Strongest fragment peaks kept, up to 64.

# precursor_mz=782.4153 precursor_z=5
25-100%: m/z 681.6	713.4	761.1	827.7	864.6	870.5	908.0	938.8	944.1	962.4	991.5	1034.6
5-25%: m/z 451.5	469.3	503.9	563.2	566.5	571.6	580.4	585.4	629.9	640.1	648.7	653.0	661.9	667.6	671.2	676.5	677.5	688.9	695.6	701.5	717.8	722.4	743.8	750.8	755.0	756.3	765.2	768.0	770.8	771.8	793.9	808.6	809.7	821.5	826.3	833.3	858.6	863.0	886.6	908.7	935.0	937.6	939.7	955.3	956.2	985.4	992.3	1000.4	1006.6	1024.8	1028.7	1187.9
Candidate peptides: {"[+304.2071]-DTSSLESYLQTELHLYTEQSHK[+304.2071]EEK[+304.2071]": "99%"}
Mods: a TMTpro tag on the N-terminus, a TMTpro tag on K22 and a TMTpro tag on K25
Theoretical neutral mass: 3907.0309 Da
Precursor mass error: +2.4 ppm
Backbone bonds with an ion: 11 of 24
Source protein: Centromere/kinetochore protein zw10 homolog (ZW10, O43264)
Protein's organism: Homo sapiens
Residues whose order the peaks leave open: D1-L5, T11-L13, L15-S20, H21-E23
Fragment annotation: 451.5: y_1, 580.4: y_2, 640.1: y_5++, 713.4: y_12+++, 808.6: b_5, 827.7: y_15+++, 870.5: y_16+++, 886.6: b_13++, 908.0: y_17+++, 937.6: b_6, 955.3: b_14++, 962.4: y_18+++, 991.5: y_19+++, 1034.6: y_20+++

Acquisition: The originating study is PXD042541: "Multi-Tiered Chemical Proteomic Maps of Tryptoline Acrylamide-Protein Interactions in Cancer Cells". Source species: Homo sapiens. The study maps protein targets of stereochemically defined, alkyne-tagged tryptoline acrylamide electrophiles (stereoprobes) in human cancer cells. It combines protein-directed and cysteine-directed activity-based protein profiling of compound-treated cells. Each run appears to combine several compound treatments in one multiplexed sample. Recorded for this sample: strain: Ramos; material: cells. The proteins underwent trypsin digestion. Fragmentation: CID. Expect fragment mass errors of up to 0.5 m/z.